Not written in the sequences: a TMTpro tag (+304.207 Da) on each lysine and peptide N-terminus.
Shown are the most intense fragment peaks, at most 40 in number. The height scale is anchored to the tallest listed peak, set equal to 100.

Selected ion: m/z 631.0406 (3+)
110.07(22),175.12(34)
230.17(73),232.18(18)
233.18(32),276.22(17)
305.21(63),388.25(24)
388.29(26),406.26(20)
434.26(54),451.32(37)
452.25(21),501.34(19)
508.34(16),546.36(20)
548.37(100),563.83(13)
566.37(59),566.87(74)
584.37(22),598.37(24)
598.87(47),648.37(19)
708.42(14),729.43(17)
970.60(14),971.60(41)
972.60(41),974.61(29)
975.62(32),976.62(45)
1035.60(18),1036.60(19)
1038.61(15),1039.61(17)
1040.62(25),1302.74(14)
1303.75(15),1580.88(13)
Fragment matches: 451.32 [y1], 508.34 [y2], 708.42 [y4], 729.43 [y8²⁺], 434.26 [b1], 406.26 [a1], 305.21 [intact tag]
Candidate sequences:
* EPGYKAEGK (good)
Modifications: only the fixed ones; Elemental formula: C67[13C]21H142N14[15N]6O24; Monoisotopic mass: 1890.1032 Da; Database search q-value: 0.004; Protein match: Thyroid hormone receptor-associated protein 3 (THRAP3, Q9Y2W1); Measured neutral mass: 1890.100 Da; Stretches of unproven order: P2-K5, A6-E7

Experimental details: Material from Homo sapiens was analysed. Recorded for this sample: strain: LNCaP; material: nuclear lysate. Digest: trypsin. Recorded with HCD fragmentation (instrument: Orbitrap Exploris 480).